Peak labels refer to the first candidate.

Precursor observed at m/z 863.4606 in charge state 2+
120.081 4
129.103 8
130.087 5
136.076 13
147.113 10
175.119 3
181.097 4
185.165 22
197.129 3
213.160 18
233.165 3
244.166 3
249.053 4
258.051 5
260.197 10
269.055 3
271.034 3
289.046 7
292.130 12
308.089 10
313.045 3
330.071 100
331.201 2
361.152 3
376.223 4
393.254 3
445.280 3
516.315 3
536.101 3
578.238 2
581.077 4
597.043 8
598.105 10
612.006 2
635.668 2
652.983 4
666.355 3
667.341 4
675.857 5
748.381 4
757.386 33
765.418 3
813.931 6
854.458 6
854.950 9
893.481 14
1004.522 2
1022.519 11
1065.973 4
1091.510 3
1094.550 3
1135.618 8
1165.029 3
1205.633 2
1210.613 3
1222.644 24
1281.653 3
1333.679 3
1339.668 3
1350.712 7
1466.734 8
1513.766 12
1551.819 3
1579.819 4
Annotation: none made
ID: none found
Measured neutral mass: 1724.907 Da

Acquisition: Derived from Mus musculus. Experimental condition: strain: N2a; material: cell lysate; treatment: IgG control pull-down; medium: DMEM with 10% fetal bovine serum; extract: co-immunoprecipitation, in-gel trypsin digest. The proteins had been digested by trypsin. The peptide ions were fragmented by HCD; the mass spectrometer was Q Exactive.